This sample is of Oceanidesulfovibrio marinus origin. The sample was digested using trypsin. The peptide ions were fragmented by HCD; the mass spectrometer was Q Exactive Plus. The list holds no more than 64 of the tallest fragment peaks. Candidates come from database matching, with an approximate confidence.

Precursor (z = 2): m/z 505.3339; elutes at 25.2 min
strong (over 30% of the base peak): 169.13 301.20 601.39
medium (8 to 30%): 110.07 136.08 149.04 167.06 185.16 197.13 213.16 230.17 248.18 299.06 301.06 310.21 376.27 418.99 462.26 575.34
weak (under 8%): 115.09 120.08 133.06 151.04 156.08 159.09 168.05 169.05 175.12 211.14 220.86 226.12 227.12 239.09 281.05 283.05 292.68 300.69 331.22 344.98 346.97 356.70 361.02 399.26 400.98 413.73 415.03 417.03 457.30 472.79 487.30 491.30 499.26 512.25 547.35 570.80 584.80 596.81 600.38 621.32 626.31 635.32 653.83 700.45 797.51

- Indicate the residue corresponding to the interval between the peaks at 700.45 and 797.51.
  Observed difference: 97.06. Matching residue: proline (P). Residue mass: 97.05.

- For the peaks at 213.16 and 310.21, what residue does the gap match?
  Taking the difference yields 97.05, in agreement with proline (P), residue mass 97.05.

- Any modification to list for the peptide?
  Yes. The peptide carries the following: a TMT 6/10/11-plex tag on K7.

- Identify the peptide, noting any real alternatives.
  VLPVPQK[TMT6plex] [good]

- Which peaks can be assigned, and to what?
  a2 = 185.16, b2 = 213.16, intact tag = 230.17, b3 = 310.21, y1 = 376.27, y5 2+ = 399.26, y2-NH3 = 487.30, y3 = 601.39, y4 = 700.45, y5 = 797.51

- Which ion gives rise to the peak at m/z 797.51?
  Assignment for m/z 797.51: y5, i.e. the last 5 residues (PVPQK), charge 1+.

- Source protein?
  Beta-casein (CSN2, P02666, Bos taurus), residues 185 to 191.

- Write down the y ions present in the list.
  y1, y3, y4 and y5.

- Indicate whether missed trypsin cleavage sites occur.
  No, none.